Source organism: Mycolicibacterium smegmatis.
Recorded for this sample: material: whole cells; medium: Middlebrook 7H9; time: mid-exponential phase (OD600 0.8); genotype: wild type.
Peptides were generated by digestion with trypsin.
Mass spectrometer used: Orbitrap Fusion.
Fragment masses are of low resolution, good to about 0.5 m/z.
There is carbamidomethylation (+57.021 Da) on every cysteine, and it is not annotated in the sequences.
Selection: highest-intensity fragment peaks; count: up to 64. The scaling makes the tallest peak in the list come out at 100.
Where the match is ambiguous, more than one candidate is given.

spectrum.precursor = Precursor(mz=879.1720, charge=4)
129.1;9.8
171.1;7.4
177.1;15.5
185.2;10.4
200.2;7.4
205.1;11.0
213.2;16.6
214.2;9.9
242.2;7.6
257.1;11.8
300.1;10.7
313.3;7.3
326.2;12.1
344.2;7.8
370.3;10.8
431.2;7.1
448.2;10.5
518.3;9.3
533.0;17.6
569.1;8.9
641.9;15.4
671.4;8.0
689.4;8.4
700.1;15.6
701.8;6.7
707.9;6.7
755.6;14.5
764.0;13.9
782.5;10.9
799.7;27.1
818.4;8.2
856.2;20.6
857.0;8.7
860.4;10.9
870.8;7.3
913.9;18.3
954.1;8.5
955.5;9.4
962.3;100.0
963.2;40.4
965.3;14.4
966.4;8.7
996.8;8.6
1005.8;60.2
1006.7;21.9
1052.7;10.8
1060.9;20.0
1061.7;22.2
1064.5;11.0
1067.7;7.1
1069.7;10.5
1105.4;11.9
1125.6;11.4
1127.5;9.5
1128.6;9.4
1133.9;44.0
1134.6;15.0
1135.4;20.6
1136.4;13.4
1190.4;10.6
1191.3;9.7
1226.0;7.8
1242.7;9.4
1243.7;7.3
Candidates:
#1 GFDGASCGVNVAIGAQSPDIAQGVDTAHETRVEGK | 0.99
Formula: C146H233N45O54S | Theoretical neutral mass: 3512.6590 Da | Error: -0.0 ppm | Bonds covered: 20 of 34 | From protein: S-adenosylmethionine synthase (metK, A0QWT3) | Protein positions: 85-119 | Residues whose order the peaks leave open: G1-F2, D3-A5, S6-N10, G23-V24, T26-A27, T30-K35
Interpreted peaks:
129.1;9.8 [y1-H2O]
171.1;7.4 [n/a]
177.1;15.5 [a2]
185.2;10.4 [n/a]
200.2;7.4 [n/a]
205.1;11.0 [b2]
213.2;16.6 [n/a]
214.2;9.9 [n/a]
242.2;7.6 [n/a]
257.1;11.8 [n/a]
300.1;10.7 [n/a]
313.3;7.3 [n/a]
326.2;12.1 [n/a]
344.2;7.8 [n/a]
370.3;10.8 [n/a]
431.2;7.1 [b5-NH3]
448.2;10.5 [b5]
518.3;9.3 [n/a]
533.0;17.6 [n/a]
569.1;8.9 [n/a]
641.9;15.4 [y18^3]
671.4;8.0 [y6-H2O or y12^2]
689.4;8.4 [y6]
700.1;15.6 [y13^2]
701.8;6.7 [n/a]
707.9;6.7 [n/a]
755.6;14.5 [n/a]
764.0;13.9 [y14^2]
782.5;10.9 [n/a]
799.7;27.1 [y15^2]
818.4;8.2 [y7]
856.2;20.6 [y16^2]
857.0;8.7 [n/a]
860.4;10.9 [n/a]
870.8;7.3 [n/a]
913.9;18.3 [y17^2]
954.1;8.5 [n/a]
955.5;9.4 [y8]
962.3;100.0 [y18^2]
963.2;40.4 [n/a]
965.3;14.4 [b10]
966.4;8.7 [b10 M+1]
996.8;8.6 [n/a]
1005.8;60.2 [y19^2]
1006.7;21.9 [n/a]
1052.7;10.8 [n/a]
1060.9;20.0 [n/a]
1061.7;22.2 [n/a]
1064.5;11.0 [b11]
1067.7;7.1 [n/a]
1069.7;10.5 [y20^2]
1105.4;11.9 [y21^2]
1125.6;11.4 [n/a]
1127.5;9.5 [y10]
1128.6;9.4 [n/a]
1133.9;44.0 [y22^2]
1134.6;15.0 [n/a]
1135.4;20.6 [b12]
1136.4;13.4 [b12 M+1]
1190.4;10.6 [y23^2]
1191.3;9.7 [n/a]
1226.0;7.8 [y24^2]
1242.7;9.4 [y11]
1243.7;7.3 [y11 M+1]